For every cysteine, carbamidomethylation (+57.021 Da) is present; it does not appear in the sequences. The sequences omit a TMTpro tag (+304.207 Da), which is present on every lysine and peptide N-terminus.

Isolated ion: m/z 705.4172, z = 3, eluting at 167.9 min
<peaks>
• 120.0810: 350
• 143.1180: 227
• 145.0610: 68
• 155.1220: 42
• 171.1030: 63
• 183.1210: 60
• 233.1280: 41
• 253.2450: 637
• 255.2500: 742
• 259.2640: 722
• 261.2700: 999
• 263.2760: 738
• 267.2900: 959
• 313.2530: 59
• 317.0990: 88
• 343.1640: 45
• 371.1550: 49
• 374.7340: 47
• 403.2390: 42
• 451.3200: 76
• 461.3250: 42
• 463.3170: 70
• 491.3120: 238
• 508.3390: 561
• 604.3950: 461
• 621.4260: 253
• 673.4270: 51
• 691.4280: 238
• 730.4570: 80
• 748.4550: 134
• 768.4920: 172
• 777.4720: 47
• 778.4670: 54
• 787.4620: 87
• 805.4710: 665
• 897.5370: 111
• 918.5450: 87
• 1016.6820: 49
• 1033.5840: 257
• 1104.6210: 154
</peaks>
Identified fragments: {"y1": 451.3200, "y2": 508.3390, "y3": 621.4260, "y4": 768.4920, "y5": 897.5370, "b2": 491.3120, "b3": 604.3950, "b4": 691.4280, "b5": 748.4550, "b6": 805.4710, "b7": 918.5450, "b8": 1033.5840, "b9": 1104.6210, "b4-H2O": 673.4270, "b6-H2O": 787.4620, "a2": 463.3170, "a6": 777.4720, "internal-SG": 145.0610, "F immonium": 120.0810}
Best hit: SVLSGGLDALEFIGK
Reliability: low
Could also be: SVISGGLDALEFIGK (low)
These differ only by I and L, which have the same mass.
Neutral mass: 2113.230 Da

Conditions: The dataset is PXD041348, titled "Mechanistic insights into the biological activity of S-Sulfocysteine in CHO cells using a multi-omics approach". The material is from Cricetulus griseus. The digestion used trypsin. Recorded on timsTOF Pro.